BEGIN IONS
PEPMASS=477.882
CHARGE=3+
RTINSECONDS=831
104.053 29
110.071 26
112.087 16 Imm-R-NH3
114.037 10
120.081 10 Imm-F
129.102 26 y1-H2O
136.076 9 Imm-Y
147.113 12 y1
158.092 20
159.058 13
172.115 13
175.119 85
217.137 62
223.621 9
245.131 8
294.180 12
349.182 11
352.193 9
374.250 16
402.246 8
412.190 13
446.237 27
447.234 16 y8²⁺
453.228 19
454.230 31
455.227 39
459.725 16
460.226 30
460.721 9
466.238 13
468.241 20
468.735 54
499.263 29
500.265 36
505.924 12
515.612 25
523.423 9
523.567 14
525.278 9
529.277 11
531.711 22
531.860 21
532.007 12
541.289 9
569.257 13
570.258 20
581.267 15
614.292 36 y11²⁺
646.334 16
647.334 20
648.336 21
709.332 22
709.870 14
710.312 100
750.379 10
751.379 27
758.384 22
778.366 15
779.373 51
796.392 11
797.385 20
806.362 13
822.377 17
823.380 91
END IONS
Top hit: CTGNYGRFDEAAK (prob. 90%)
Mods: none; Molecular formula: C60H90N18O21S; Explained intensity: 9%; Cleavages seen: 3 of 12; Measured neutral mass: 1430.624 Da; Order taken from the database: C1-T2, G3-Y5, G6-A12

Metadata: This sample is of Akkermansia muciniphila ATCC BAA-835 origin. Experimental condition: strain: MucT (ATCC BAA-835); material: cells; medium: basal medium; treatment: vehicle control; time: 21 h. The digesting enzyme was trypsin. Instrument: Orbitrap Exploris 480 (fragmentation by HCD).